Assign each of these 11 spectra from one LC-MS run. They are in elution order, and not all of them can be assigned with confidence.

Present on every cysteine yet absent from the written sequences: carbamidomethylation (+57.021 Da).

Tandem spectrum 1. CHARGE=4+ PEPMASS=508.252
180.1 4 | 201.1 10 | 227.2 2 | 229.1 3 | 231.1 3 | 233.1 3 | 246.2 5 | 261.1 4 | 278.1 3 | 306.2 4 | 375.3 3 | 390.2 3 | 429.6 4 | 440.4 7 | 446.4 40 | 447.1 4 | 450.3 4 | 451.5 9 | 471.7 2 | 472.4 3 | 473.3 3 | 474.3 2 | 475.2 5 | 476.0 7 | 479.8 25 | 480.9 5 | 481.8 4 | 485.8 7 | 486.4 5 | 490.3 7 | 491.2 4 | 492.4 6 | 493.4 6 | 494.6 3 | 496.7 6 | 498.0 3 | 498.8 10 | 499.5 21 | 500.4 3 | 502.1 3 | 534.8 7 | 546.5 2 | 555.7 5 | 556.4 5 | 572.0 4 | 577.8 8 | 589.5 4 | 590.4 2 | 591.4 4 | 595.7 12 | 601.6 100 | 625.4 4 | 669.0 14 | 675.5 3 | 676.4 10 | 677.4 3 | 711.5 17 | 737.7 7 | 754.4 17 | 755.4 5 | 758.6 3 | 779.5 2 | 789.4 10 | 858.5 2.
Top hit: DLAEKHPEIKDYSEEAR
Posterior probability: 99%
PTMs: none
Matched intensity: 48%
Peak labels: 201.1 -> a2; 246.2 -> y2; 375.3 -> y3; 446.4 -> y11^3+; 499.5 -> y8^2+; 591.4 -> y5; 601.6 -> y15^3+; 669.0 -> y11^2+; 676.4 -> b6-18; 711.5 -> b12-18^2+; 754.4 -> y6; 755.4 -> y6 13C

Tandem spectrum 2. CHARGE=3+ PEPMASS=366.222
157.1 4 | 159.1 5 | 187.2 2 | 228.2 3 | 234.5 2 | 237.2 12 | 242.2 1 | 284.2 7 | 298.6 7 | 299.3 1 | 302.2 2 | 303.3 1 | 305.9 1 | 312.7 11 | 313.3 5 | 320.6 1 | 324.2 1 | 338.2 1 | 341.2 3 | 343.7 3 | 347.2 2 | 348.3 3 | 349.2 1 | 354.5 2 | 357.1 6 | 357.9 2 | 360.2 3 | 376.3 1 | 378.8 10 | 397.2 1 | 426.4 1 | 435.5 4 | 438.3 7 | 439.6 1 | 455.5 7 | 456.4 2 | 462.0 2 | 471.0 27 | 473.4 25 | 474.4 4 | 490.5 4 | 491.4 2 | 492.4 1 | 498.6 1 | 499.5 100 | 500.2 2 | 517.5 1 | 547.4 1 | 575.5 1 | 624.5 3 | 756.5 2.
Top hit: VGALPWPTKK
Posterior probability: 99%
PTMs: none
Matched intensity: 73%
Peak labels: 157.1 -> b2; 159.1 -> imm. W; 228.2 -> b3; 237.2 -> y4^2+; 312.7 -> b6^2+; 341.2 -> b4; 378.8 -> y6^2+; 435.5 -> y7^2+; 438.3 -> b5; 471.0 -> y8^2+; 473.4 -> y4; 474.4 -> y4 13C; 499.5 -> y9^2+; 624.5 -> b6; 756.5 -> y6

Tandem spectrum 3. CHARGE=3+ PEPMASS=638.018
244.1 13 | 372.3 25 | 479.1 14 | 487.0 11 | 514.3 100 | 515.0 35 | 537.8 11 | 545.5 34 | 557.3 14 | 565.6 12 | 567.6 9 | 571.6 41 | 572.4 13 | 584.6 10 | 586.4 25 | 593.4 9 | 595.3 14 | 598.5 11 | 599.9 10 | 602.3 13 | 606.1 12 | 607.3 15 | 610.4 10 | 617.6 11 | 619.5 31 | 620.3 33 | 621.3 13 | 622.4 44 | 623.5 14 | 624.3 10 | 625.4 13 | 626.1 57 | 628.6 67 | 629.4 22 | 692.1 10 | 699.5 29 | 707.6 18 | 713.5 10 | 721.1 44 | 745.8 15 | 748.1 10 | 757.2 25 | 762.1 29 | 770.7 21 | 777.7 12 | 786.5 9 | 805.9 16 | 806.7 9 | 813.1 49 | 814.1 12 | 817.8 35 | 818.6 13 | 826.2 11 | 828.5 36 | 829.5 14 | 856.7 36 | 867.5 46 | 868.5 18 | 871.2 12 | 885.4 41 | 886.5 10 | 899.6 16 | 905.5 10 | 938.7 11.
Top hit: EATGLGLKDAKELVDGAPK
Posterior probability: 99%
PTMs: none
Matched intensity: 37%
Peak labels: 244.1 -> y2 or y5^2+; 372.3 -> y4; 479.1 -> y9^2+ or b10^2+; 514.3 -> y10^2+; 571.6 -> y17^3+ or y11^2+; 586.4 -> y6; 598.5 -> b12-18^2+; 607.3 -> b12^2+; 699.5 -> y7; 713.5 -> b14^2+; 721.1 -> y14^2+; 762.1 -> b15-18^2+; 777.7 -> y15^2+; 805.9 -> y16^2+; 828.5 -> y8; 829.5 -> y8 13C; 856.7 -> y17^2+; 885.4 -> b9; 886.5 -> b9 13C

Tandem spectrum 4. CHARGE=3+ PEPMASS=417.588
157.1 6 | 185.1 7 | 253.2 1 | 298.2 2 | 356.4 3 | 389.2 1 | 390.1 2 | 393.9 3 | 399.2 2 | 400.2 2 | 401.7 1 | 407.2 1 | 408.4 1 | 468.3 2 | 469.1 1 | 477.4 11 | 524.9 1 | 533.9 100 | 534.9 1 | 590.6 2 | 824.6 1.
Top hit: ALIESIHLNIK
Posterior probability: 90%
PTMs: none
Matched intensity: 87%
Peak labels: 157.1 -> a2; 185.1 -> b2; 393.9 -> y10^3+; 399.2 -> a4; 477.4 -> y8^2+; 533.9 -> y9^2+; 590.6 -> y10^2+; 824.6 -> y7

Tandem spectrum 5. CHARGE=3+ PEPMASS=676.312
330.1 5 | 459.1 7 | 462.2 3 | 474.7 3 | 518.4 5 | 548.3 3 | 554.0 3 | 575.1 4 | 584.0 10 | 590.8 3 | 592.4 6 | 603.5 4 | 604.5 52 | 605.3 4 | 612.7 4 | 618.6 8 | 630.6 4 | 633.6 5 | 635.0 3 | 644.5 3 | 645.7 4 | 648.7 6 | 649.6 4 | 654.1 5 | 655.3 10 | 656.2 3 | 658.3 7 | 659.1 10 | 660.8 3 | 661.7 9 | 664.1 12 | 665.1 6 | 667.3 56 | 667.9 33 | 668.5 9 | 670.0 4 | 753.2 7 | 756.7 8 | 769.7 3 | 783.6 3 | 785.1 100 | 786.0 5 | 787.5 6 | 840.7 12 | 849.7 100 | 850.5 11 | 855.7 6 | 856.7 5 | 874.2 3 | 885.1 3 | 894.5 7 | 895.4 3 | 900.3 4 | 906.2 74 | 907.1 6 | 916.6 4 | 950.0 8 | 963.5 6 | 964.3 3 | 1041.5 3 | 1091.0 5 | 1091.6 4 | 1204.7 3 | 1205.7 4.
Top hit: TDIEGM[+15.9949]ESLSHYWSTVR
Posterior probability: 99%
PTMs: oxidation on M6
Matched intensity: 52%
Peak labels: 330.1 -> b3; 459.1 -> b4; 462.2 -> y4; 518.4 -> y8^2+; 604.5 -> y15^3+; 756.7 -> y12^2+; 783.6 -> b13^2+; 785.1 -> y13^2+; 840.7 -> y14-18^2+ or y14-17^2+; 849.7 -> y14^2+; 906.2 -> y15^2+; 963.5 -> y16^2+

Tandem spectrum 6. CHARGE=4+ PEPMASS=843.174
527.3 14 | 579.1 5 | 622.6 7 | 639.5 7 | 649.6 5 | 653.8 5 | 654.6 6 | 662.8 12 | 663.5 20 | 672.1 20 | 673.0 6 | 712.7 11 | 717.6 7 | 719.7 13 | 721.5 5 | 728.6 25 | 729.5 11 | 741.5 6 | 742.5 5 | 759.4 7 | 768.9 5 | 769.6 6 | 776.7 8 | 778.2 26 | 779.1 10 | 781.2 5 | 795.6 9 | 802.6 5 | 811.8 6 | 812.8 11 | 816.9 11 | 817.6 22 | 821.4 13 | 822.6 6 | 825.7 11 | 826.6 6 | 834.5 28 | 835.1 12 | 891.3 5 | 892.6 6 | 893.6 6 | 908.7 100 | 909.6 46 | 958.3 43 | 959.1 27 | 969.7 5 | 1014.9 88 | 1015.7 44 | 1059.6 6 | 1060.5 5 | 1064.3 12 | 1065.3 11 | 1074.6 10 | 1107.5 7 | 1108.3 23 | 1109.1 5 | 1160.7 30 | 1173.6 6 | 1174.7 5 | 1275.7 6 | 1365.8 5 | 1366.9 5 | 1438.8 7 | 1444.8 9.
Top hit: GVLHDKELTYSVIVPESHPNMPSTVTEAYR
Posterior probability: 90%
PTMs: none
Matched intensity: 44%
Peak labels: 639.5 -> y5; 672.1 -> b12^2+; 728.6 -> b13^2+; 778.2 -> b14^2+; 795.6 -> y14^2+; 817.6 -> b15-18^2+; 821.4 -> y7-18; 822.6 -> y7-18 13C; 892.6 -> b8; 908.7 -> y16^2+; 958.3 -> y17^2+; 1014.9 -> y18^2+; 1064.3 -> y19^2+; 1107.5 -> y20^2+; 1365.8 -> y12; 1366.9 -> y12 13C; 1438.8 -> b13-17

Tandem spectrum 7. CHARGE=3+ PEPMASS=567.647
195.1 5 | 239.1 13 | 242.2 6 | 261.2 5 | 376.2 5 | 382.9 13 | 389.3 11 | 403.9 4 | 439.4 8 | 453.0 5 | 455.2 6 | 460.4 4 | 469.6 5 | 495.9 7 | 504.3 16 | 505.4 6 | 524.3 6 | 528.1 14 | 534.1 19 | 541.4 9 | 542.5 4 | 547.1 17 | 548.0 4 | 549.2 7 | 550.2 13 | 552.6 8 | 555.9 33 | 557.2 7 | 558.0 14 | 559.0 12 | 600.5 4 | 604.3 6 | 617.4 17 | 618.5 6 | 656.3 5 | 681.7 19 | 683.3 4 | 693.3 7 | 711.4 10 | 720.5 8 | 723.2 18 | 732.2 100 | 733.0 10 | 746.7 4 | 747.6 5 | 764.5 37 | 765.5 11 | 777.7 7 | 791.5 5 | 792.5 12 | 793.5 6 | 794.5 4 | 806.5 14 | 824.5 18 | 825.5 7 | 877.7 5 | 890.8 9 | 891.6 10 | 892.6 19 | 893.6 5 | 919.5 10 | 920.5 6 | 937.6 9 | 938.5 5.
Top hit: THTLEELIFLDKNK
Posterior probability: 99%
PTMs: none
Matched intensity: 55%
Peak labels: 239.1 -> b2; 261.2 -> y2; 382.9 -> y6^2+; 389.3 -> y3; 439.4 -> y7^2+; 495.9 -> y8^2+; 504.3 -> y4; 505.4 -> y4 13C; 534.1 -> y13^3+ or b9-18^2+; 617.4 -> y5; 618.5 -> y5 13C; 681.7 -> y11^2+; 693.3 -> b6-18; 711.4 -> b6; 723.2 -> y12-18^2+; 732.2 -> y12^2+; 764.5 -> y6; 765.5 -> y6 13C; 806.5 -> b7-18; 824.5 -> b7; 825.5 -> b7 13C; 919.5 -> b8-18; 920.5 -> b8-18 13C; 937.6 -> b8; 938.5 -> b8 13C

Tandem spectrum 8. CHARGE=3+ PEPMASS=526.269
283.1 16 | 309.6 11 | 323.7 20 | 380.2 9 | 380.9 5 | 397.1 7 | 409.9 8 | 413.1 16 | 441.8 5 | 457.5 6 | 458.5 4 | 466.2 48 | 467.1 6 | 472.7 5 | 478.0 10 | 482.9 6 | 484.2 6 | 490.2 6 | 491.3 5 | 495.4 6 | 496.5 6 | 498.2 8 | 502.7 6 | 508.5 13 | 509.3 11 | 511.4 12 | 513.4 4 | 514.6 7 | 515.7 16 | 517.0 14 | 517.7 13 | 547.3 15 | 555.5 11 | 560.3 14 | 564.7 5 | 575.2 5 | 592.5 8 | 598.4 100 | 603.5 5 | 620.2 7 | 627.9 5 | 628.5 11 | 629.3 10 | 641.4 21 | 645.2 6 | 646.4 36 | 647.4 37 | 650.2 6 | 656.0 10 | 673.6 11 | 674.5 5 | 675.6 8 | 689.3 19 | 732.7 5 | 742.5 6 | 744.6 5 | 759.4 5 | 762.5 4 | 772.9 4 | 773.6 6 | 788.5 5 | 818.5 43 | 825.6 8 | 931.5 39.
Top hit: LFANTVIEEYSYK
Posterior probability: 99%
PTMs: none
Matched intensity: 35%
Peak labels: 323.7 -> b6^2+; 380.2 -> b7^2+ or y3-17; 409.9 -> y6^2+; 466.2 -> y7^2+; 515.7 -> y8^2+; 547.3 -> b5; 560.3 -> y4; 646.4 -> b6; 689.3 -> y5; 742.5 -> b7-17; 759.4 -> b7; 818.5 -> y6; 931.5 -> y7

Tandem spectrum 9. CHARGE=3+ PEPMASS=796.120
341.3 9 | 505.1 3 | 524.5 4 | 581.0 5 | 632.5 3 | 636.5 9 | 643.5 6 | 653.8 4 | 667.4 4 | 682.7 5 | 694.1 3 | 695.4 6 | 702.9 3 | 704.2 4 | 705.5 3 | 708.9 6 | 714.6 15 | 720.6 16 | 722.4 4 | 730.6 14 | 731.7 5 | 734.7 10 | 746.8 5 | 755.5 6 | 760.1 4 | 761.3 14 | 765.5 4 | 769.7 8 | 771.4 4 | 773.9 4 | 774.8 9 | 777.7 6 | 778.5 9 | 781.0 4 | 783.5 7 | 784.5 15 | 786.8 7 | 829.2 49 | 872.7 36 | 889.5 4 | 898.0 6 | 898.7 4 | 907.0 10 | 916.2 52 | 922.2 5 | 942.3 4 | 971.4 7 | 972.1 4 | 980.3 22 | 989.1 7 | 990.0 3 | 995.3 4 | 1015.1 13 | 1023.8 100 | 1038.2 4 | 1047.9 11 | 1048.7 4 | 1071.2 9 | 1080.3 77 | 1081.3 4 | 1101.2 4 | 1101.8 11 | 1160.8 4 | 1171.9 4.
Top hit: NILSQSSPVATQIPHAVGAALALK
Posterior probability: 45%
Also possible: NILSQSSPVATQIPHAVGAALAIK, 45%
The sequence fits with Ile and with Leu.
Peak labels (first sequence): 341.3 -> b3; 581.0 -> y12^2+; 720.6 -> y22^3+; 730.6 -> b7; 731.7 -> b7 13C; 778.5 -> b15-18^2+; 829.2 -> y17^2+; 872.7 -> y18^2+ or b17^2+; 916.2 -> y19^2+; 980.3 -> y20^2+; 1023.8 -> y21^2+; 1047.9 -> y11; 1048.7 -> y11 13C; 1071.2 -> y22-18^2+; 1080.3 -> y22^2+; 1160.8 -> y12

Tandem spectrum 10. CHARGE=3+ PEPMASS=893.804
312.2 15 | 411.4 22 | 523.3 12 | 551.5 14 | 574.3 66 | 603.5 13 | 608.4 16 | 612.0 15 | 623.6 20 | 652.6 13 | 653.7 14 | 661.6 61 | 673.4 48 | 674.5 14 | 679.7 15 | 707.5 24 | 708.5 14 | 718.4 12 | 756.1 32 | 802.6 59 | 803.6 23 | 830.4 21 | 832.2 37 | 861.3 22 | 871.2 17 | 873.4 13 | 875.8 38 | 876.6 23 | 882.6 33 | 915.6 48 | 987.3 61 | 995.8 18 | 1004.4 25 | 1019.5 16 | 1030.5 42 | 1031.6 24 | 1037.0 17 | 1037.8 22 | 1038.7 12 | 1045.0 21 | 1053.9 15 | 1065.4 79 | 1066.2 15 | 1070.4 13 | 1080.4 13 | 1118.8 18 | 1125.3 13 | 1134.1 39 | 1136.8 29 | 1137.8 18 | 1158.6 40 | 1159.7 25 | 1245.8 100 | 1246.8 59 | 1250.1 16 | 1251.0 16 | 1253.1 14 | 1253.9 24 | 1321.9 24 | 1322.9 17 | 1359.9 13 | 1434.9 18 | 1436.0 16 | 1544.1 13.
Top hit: VSGGLHGVGSSVVNALSQDLEVYVHR
Posterior probability: 99%
PTMs: none
Matched intensity: 73%
Peak labels: 312.2 -> y2; 411.4 -> y3; 551.5 -> b6; 574.3 -> y4; 608.4 -> b7; 623.6 -> y10^2+; 652.6 -> b15-18^2+ or y18-18^3+; 661.6 -> b15^2+; 673.4 -> y5; 674.5 -> y5 13C; 707.5 -> b8; 708.5 -> b8 13C; 718.4 -> b16^2+; 756.1 -> y21^3+; 802.6 -> y6; 803.6 -> y6 13C; 832.2 -> y24^3+; 915.6 -> y7; 987.3 -> y18^2+; 1004.4 -> b21^2+; 1019.5 -> b12-18; 1030.5 -> y8; 1031.6 -> y8 13C; 1037.8 -> b12; 1038.7 -> b12 13C; 1053.9 -> b22^2+; 1065.4 -> y20^2+; 1134.1 -> y21^2+; 1136.8 -> b13; 1137.8 -> b13 13C; 1158.6 -> y9; 1159.7 -> y9 13C; 1245.8 -> y10; 1246.8 -> y10 13C; 1253.1 -> b25^2+; 1321.9 -> b15; 1322.9 -> b15 13C; 1434.9 -> b16; 1436.0 -> b16 13C

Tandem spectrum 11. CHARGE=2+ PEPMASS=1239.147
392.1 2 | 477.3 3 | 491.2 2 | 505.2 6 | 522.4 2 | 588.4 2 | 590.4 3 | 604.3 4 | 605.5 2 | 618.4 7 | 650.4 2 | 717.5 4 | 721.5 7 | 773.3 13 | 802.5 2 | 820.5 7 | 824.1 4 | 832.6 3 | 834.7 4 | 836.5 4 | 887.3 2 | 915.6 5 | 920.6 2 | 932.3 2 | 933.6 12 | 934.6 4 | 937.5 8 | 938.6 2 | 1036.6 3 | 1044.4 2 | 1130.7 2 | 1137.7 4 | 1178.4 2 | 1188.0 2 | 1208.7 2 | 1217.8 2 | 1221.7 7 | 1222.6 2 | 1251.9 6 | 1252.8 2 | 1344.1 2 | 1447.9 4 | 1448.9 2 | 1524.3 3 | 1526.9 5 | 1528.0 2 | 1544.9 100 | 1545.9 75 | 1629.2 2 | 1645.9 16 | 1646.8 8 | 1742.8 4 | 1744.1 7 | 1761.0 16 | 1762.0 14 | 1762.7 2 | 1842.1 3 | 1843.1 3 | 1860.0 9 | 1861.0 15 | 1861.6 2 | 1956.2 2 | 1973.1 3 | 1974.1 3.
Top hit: YDIIIVDTPPVNTVTDAQLYAR
Posterior probability: 99%
PTMs: none
Matched intensity: 80%
Peak labels: 477.3 -> a4; 522.4 -> y4; 590.4 -> a5; 618.4 -> b5; 650.4 -> y5; 717.5 -> b6; 721.5 -> y6; 773.3 -> y14^2+; 832.6 -> b7; 836.5 -> y7; 915.6 -> b8-18; 933.6 -> b8; 934.6 -> b8 13C; 937.5 -> y8; 938.6 -> y8 13C; 1036.6 -> y9; 1137.7 -> y10; 1208.7 -> b11-18; 1251.9 -> y11; 1252.8 -> y11 13C; 1447.9 -> y13; 1448.9 -> y13 13C; 1526.9 -> y14-18; 1528.0 -> y14-18 13C; 1544.9 -> y14; 1545.9 -> y14 13C; 1645.9 -> y15; 1646.8 -> y15 13C; 1744.1 -> y16-17; 1761.0 -> y16; 1762.0 -> y16 13C; 1842.1 -> y17-18; 1843.1 -> y17-18 13C; 1860.0 -> y17; 1973.1 -> y18; 1974.1 -> y18 13C

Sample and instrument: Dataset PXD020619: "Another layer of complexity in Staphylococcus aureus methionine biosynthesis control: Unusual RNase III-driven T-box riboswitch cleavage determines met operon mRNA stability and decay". The sample was obtained from Staphylococcus aureus subsp. aureus str. Newman. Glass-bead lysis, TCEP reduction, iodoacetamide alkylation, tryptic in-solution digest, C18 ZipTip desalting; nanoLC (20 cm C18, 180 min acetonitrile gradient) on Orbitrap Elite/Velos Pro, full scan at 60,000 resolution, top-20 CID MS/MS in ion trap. The sample: strain: Newman; material: cells; medium: chemically defined medium without methionine; treatment: methionine addition after methionine deprivation; dose: 10 mM methionine; time: 60 min after methionine addition; method: Orbitrap Elite, label-free. Peptides were generated by digestion with trypsin. MS/MS fragmentation: CID. Fragment tolerance: 0.5 m/z.